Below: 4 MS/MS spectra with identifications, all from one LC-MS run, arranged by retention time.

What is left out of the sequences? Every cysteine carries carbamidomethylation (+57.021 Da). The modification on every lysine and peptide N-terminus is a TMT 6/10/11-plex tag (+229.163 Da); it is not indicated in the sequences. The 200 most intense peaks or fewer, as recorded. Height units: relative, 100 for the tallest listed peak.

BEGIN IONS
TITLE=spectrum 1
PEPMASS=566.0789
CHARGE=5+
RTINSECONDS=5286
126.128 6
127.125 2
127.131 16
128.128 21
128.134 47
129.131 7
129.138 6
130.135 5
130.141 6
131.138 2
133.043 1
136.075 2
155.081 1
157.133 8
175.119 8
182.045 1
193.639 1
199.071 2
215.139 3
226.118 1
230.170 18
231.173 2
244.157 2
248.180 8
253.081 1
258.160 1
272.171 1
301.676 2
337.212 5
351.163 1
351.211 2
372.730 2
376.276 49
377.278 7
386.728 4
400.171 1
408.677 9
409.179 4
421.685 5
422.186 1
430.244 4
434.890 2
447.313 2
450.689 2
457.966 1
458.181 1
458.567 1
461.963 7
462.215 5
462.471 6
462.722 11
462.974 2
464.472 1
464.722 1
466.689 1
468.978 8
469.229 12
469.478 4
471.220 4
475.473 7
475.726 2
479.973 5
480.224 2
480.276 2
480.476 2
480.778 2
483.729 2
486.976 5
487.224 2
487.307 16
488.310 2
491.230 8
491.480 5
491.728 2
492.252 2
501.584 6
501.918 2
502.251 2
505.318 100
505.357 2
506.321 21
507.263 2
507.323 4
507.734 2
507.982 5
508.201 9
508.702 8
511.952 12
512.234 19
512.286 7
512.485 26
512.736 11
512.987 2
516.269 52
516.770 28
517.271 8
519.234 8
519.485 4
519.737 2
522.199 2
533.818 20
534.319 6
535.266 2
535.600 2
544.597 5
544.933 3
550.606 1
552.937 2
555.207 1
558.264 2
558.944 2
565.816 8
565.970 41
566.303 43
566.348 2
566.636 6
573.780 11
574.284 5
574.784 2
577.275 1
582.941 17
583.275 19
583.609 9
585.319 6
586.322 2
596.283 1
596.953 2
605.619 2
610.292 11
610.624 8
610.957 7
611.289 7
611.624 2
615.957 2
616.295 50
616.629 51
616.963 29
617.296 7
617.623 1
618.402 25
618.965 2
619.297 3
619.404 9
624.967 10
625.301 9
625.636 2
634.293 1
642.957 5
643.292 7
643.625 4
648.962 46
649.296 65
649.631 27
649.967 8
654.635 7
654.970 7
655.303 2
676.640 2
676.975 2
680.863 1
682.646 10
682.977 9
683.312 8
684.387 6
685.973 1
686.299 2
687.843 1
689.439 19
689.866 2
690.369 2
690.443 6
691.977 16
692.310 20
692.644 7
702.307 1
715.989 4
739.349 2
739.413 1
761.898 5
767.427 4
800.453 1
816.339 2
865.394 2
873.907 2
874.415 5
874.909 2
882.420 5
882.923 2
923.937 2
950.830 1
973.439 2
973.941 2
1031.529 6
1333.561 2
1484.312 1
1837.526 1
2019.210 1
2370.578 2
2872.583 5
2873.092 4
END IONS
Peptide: RESVASGDDRAEEDM(+15.99)DEAIEK, probability 90%
Mods: oxidation on M15; Formula: C108[13C]8H190N30[15N]2O47S
Fragment matches: tag reporter = 126.13, tag reporter = 127.13, tag reporter = 127.13, tag reporter = 128.13, tag reporter = 128.13, tag reporter = 129.13, tag reporter = 129.14, tag reporter = 130.14, tag reporter = 130.14, tag reporter = 131.14, b1++ = 193.64, cleaved tag = 230.17, cleaved tag iso1 = 231.17, y2-H2O++ = 244.16, b2++ = 258.16, b3++ = 301.68, b4++ = 351.21, y1 = 376.28, y1 iso1 = 377.28, b5++ = 386.73, b6++ = 430.24, b10+++ = 434.89, b11+++ = 458.57, y2-H2O = 487.31, y2-H2O iso1 = 488.31, b12+++ = 501.58, b12+++ iso1 = 501.92, b12+++ iso2 = 502.25, y2 = 505.32, y2 iso1 = 506.32, b8-H2O++ = 507.26, y2 iso2 = 507.32, b8++ = 516.27, b8++ iso1 = 516.77, b8++ iso2 = 517.27, b13+++ = 544.60, b13+++ iso1 = 544.93, b9++ = 573.78, b9++ iso1 = 574.28, b9++ iso2 = 574.78, b14+++ = 582.94, b14+++ iso1 = 583.28, b14+++ iso2 = 583.61, b3-NH3 = 585.32, b3-NH3 iso1 = 586.32, y3 = 618.40, y3 iso1 = 619.40, b4-NH3 = 684.39, y4 = 689.44, y4 iso1 = 690.44, b14-NH3++ = 865.39, b14++ = 873.91, b8 = 1031.53

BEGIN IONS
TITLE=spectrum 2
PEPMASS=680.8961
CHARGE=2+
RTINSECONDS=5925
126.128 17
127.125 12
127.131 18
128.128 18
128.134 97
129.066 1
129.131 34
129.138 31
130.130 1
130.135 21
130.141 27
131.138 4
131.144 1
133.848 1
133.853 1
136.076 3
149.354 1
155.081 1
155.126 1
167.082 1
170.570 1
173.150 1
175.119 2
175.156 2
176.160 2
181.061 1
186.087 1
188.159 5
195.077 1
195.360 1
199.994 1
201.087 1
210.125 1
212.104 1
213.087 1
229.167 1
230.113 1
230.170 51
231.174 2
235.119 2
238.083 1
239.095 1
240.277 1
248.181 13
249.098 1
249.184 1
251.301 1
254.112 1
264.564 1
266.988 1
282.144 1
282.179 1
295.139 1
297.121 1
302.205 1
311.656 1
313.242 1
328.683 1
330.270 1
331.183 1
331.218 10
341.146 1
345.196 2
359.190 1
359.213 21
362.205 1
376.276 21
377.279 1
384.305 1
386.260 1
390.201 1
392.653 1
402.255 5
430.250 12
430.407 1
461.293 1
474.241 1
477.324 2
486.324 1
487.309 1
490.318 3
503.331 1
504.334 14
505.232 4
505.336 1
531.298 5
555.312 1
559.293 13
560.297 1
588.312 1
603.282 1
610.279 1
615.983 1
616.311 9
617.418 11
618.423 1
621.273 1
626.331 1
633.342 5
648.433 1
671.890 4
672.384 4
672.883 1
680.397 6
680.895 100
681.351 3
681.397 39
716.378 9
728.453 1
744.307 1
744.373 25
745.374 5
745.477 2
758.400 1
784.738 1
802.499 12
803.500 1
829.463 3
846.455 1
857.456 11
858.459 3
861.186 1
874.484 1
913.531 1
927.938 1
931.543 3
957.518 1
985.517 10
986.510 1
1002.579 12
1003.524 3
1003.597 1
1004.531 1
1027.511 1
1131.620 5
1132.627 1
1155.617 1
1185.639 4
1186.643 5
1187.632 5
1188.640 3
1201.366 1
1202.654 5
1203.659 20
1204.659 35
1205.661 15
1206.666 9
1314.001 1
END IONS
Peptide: EAEGQLQK, probability 99%
Mods: only the fixed ones; Formula: C53[13C]8H103N13[15N]2O19
Fragment matches: tag reporter = 126.13, tag reporter = 127.13, tag reporter = 127.13, tag reporter = 128.13, tag reporter = 128.13, tag reporter = 129.13, tag reporter = 129.14, tag reporter = 130.13, tag reporter = 130.14, tag reporter = 130.14, tag reporter = 131.14, tag reporter = 131.14, GQ internal = 186.09, AE internal = 201.09, cleaved tag = 230.17, cleaved tag iso1 = 231.17, a1 = 331.22, b1 = 359.21, y1 = 376.28, y1 iso1 = 377.28, a2 = 402.26, b2 = 430.25, y2-H2O = 486.32, y2-NH3 = 487.31, y2 = 504.33, y2 iso1 = 505.34, a3 = 531.30, b3 = 559.29, b3 iso1 = 560.30, b4 = 616.31, y3 = 617.42, y3 iso1 = 618.42, precursor-H2O++ = 671.89, precursor-NH3++ = 672.38, precursor-NH3++ iso1 = 672.88, precursor++ = 680.90, precursor++ iso1 = 681.40, a5 = 716.38, y4-NH3 = 728.45, b5 = 744.37, b5 iso1 = 745.37, y4 = 745.48, y5 = 802.50, y5 iso1 = 803.50, a6 = 829.46, b6 = 857.46, b6 iso1 = 858.46, y6-H2O = 913.53, y6 = 931.54, a7 = 957.52, b7 = 985.52, y7 = 1002.58

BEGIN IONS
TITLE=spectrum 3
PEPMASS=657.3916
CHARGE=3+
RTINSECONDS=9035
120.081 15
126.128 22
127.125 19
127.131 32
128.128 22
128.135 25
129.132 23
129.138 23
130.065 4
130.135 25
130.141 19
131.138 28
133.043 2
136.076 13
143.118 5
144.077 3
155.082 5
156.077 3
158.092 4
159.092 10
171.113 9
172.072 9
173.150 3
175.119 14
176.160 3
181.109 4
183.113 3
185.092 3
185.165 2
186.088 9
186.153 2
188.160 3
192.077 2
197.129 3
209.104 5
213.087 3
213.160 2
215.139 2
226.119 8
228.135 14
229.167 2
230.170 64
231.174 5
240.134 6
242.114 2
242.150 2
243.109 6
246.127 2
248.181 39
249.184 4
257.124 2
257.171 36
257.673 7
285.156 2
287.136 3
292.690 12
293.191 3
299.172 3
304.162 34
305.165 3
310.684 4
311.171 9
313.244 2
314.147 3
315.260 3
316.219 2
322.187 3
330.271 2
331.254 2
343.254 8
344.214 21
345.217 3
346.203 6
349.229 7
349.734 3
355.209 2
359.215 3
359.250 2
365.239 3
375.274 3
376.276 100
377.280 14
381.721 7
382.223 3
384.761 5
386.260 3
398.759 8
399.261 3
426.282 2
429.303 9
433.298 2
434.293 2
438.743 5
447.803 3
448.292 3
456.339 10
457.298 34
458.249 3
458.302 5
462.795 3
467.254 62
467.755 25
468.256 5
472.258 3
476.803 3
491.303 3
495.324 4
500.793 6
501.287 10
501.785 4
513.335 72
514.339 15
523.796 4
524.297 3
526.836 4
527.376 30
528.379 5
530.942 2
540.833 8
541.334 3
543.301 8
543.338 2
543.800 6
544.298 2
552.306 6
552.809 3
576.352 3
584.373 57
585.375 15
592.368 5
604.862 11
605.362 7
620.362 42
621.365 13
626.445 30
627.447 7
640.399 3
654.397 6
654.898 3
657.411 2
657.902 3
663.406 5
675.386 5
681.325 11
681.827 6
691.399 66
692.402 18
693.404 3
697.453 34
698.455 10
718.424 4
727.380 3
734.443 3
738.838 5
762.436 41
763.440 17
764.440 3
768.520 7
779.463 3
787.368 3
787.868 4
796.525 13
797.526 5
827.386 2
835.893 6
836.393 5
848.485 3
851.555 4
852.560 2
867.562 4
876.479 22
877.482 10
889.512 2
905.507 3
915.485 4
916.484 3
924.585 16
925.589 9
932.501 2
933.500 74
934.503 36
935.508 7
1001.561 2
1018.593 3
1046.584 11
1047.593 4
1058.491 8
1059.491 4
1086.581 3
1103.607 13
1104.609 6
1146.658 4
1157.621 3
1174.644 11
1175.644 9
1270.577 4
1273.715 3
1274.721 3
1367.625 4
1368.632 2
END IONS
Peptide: NLYAANGIGAVLAHK, probability 99%
Mods: only the fixed ones; Formula: C84[13C]8H150N22[15N]2O23
Fragment matches: tag reporter = 126.13, tag reporter = 127.13, tag reporter = 127.13, tag reporter = 128.13, tag reporter = 128.14, tag reporter = 129.13, tag reporter = 129.14, tag reporter = 130.14, tag reporter = 130.14, tag reporter = 131.14, Y immonium = 136.08, GI-CO internal = 143.12, NG-CO internal = 144.08, AN-CO internal = 158.09, GI internal = 171.11, NG internal = 172.07, AH-CO internal = 181.11, VL-CO internal = 185.17, AN internal = 186.09, AH internal = 209.10, VL internal = 213.16, GIG internal = 228.14, cleaved tag = 230.17, cleaved tag iso1 = 231.17, IGA internal = 242.15, ANG internal = 243.11, AAN internal = 257.12, y2++ = 257.17, y2++ iso1 = 257.67, NGI internal = 285.16, y3++ = 292.69, y3++ iso1 = 293.19, GIGA internal = 299.17, AANG internal = 314.15, a1 = 316.22, LAH internal = 322.19, b1 = 344.21, b1 iso1 = 345.22, y4++ = 349.23, y4++ iso1 = 349.73, y1-NH3 = 359.25, y1 = 376.28, y1 iso1 = 377.28, a2 = 429.30, b2 = 457.30, b2 iso1 = 458.30, y7++ = 462.80, y2-H2O = 495.32, y2 = 513.34, y2 iso1 = 514.34, y3 = 584.37, y3 iso1 = 585.38, a3 = 592.37, b3 = 620.36, b3 iso1 = 621.37, a4 = 663.41, b4 = 691.40, b4 iso1 = 692.40, b4 iso2 = 693.40, y4 = 697.45, y4 iso1 = 698.46, a5 = 734.44, b5 = 762.44, b5 iso1 = 763.44, b5 iso2 = 764.44, y5 = 796.53, y5 iso1 = 797.53, a6 = 848.49, y6 = 867.56, b6 = 876.48, b6 iso1 = 877.48, a7 = 905.51, b7-H2O = 915.49, b7-H2O iso1 = 916.48, y7 = 924.59, y7 iso1 = 925.59, b7 = 933.50, b7 iso1 = 934.50, b7 iso2 = 935.51, a8 = 1018.59, b8 = 1046.58, b8 iso1 = 1047.59, b9-NH3 = 1086.58, b9 = 1103.61, b9 iso1 = 1104.61, b10-NH3 = 1157.62, b10 = 1174.64, b10 iso1 = 1175.64, b11 = 1273.72, b11 iso1 = 1274.72

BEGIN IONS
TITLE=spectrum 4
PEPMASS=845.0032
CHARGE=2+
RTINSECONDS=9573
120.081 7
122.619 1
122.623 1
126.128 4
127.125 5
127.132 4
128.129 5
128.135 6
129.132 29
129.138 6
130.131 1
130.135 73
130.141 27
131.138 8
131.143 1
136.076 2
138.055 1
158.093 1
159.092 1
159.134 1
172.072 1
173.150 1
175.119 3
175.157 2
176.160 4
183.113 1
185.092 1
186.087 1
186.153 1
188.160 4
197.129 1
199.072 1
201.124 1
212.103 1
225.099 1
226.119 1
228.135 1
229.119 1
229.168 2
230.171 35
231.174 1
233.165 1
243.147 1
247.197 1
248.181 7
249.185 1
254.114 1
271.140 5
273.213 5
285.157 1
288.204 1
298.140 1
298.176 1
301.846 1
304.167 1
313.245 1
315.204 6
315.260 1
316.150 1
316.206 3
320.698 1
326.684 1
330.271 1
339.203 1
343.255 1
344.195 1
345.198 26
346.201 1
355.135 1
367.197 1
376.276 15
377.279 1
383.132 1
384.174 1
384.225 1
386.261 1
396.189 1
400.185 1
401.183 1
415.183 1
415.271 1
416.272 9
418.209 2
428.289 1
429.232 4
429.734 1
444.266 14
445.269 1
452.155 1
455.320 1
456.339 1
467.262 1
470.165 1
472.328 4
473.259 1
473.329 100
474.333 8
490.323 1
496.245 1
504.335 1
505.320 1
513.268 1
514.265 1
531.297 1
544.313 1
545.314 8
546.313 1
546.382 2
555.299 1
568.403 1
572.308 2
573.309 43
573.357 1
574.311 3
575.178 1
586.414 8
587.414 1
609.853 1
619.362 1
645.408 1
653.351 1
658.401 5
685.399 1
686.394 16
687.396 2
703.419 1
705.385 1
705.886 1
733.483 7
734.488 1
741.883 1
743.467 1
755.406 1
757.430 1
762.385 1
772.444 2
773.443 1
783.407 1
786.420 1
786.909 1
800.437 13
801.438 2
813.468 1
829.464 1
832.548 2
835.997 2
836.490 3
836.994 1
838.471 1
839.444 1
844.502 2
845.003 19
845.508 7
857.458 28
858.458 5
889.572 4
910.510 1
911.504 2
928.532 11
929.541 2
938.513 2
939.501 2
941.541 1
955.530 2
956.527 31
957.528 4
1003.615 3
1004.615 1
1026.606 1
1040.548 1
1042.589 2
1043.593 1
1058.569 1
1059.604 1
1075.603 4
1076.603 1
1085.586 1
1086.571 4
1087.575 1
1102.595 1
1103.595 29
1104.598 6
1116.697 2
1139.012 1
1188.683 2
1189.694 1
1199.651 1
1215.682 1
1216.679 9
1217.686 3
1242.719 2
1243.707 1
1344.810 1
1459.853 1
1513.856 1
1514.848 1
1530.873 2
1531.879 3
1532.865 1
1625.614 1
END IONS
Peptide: DVEINGVFIPK, probability 99%
Mods: only the fixed ones; Formula: C73[13C]8H131N15[15N]2O21
Fragment matches: F immonium = 120.08, tag reporter = 126.13, tag reporter = 127.13, tag reporter = 127.13, tag reporter = 128.13, tag reporter = 128.14, tag reporter = 129.13, tag reporter = 129.14, tag reporter = 130.13, tag reporter = 130.14, tag reporter = 130.14, tag reporter = 131.14, tag reporter = 131.14, NG internal = 172.07, VE-CO internal = 201.12, IN internal = 228.14, VE internal = 229.12, cleaved tag = 230.17, cleaved tag iso1 = 231.17, NGV internal = 271.14, ING internal = 285.16, GVF internal = 304.17, b1 = 345.20, b1 iso1 = 346.20, y1 = 376.28, y1 iso1 = 377.28, INGV internal = 384.23, a2 = 416.27, NGVF internal = 418.21, b2 = 444.27, b2 iso1 = 445.27, y2-H2O = 455.32, y2 = 473.33, y2 iso1 = 474.33, a3 = 545.31, a3 iso1 = 546.31, b3-H2O = 555.30, y3-H2O = 568.40, b3 = 573.31, b3 iso1 = 574.31, y3 = 586.41, y3 iso1 = 587.41, a4 = 658.40, b4 = 686.39, b4 iso1 = 687.40, y4 = 733.48, y4 iso1 = 734.49, a5 = 772.44, a5 iso1 = 773.44, b5-NH3 = 783.41, b5 = 800.44, b5 iso1 = 801.44, a6 = 829.46, y5 = 832.55, precursor-H2O++ = 836.00, precursor-NH3++ = 836.49, precursor-NH3++ iso1 = 836.99, b6-H2O = 839.44, precursor++ = 845.00, precursor++ iso1 = 845.51, b6 = 857.46, b6 iso1 = 858.46, y6 = 889.57, a7 = 928.53, a7 iso1 = 929.54, b7-H2O = 938.51, b7-NH3 = 939.50, b7 = 956.53, b7 iso1 = 957.53, y7 = 1003.62, y7 iso1 = 1004.62, a8 = 1075.60, a8 iso1 = 1076.60, b8-H2O = 1085.59, b8-NH3 = 1086.57, b8-NH3 iso1 = 1087.58, b8 = 1103.60, b8 iso1 = 1104.60, y8 = 1116.70, a9 = 1188.68, a9 iso1 = 1189.69, b9-NH3 = 1199.65, b9 = 1216.68, b9 iso1 = 1217.69, y10 = 1344.81

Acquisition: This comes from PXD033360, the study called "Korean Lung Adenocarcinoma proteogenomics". The sample was prepared from Homo sapiens. The peptides come from proteins digested with trypsin. Data were collected with HCD fragmentation on Q Exactive.